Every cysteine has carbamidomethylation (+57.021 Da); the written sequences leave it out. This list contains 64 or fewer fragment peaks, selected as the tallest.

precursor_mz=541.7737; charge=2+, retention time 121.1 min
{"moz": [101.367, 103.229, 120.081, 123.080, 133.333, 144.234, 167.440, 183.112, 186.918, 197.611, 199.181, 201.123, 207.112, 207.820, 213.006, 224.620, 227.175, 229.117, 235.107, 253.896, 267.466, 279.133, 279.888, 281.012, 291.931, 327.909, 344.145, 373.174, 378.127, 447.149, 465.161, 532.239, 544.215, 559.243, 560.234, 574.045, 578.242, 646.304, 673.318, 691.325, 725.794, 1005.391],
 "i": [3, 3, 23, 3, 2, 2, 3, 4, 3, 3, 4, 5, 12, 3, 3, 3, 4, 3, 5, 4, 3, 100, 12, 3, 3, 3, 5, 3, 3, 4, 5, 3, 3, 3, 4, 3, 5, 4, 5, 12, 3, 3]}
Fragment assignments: 279.133 (y2 +PY); 201.123 (b2 +IS); 578.242 (b5 +FDD); 691.325 (b6 +L); 183.112 (b2-18); 560.234 (b5-18); 673.318 (b6-18); 199.181 (int LI-28); 207.112 (int SF-28); 227.175 (int LI); 229.117 (int DL); 235.107 (int SF); 344.145 (int DDL); 378.127 (int FDD); 465.161 (int SFDD); 120.081 (immonium F)
Call: ISFDDLIPY
Match probability: 0.98
Modified residues: none; Chemical formula: C52H75N9O16; Monoisotopic mass: 1081.5332 Da; Mass error: -0.3 ppm; Matched intensity: 69%; Taxon: Brugia malayi; Termini: one end was not made by the enzyme; Stretches of unproven order: I1-S2, F3-D5, P8-Y9

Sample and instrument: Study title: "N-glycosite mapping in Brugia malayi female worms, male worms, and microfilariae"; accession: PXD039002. The origin of the sample is Brugia malayi. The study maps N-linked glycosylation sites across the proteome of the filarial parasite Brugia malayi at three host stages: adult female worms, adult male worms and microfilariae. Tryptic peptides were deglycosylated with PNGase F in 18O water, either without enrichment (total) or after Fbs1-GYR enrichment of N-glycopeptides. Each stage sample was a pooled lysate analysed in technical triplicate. Sample conditions: material: whole worms; time: adult female; treatment: PNGase F deglycosylation in 18O water; extract: total tryptic peptides (no enrichment). The proteins had been digested by trypsin. MS2 spectra: HCD, acquired on Q Exactive.